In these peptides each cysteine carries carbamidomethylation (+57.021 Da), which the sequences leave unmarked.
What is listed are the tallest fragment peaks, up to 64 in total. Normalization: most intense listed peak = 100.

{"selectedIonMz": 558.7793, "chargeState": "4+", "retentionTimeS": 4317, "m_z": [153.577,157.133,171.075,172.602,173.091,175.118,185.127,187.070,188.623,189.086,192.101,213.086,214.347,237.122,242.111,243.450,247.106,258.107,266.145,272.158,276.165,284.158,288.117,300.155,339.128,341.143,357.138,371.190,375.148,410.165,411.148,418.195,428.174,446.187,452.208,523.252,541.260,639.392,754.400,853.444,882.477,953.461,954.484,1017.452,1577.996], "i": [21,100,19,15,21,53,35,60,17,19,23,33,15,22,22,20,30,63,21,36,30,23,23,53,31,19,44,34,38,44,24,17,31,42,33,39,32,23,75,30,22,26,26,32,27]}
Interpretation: AIEPDREAYSAFQDTLLHR, 0.90
Modifications: none
Chemical formula: C98H150N28O32
Theoretical neutral mass: 2231.0971 Da
Mass error: -4.0 ppm
Explained intensity: 19%
Protein's organism: Nitrospira moscoviensis
Residues whose order the peaks leave open: A1-I2, E3-Y9, S10-F12, Q13-D14, T15-H18
Annotated peaks: 157.133 -> a2 | 175.118 -> y1 | 523.252 -> b9 2+ | 185.127 -> b2 | 639.392 -> y5 | 882.477 -> y7

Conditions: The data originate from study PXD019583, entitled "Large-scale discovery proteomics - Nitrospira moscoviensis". The analysed material came from Nitrospira moscoviensis. Sample details: run type: fraction series; strain: M-1; genome: NZ_CP011801.1; material: cells; medium: NOB mineral salts medium with nitrite; setting: membrane bioreactor, steady state; extract: soluble protein fraction, high pH reversed-phase fractionated; fraction: high pH fraction 5. Protease used: trypsin. Instrument = Q Exactive.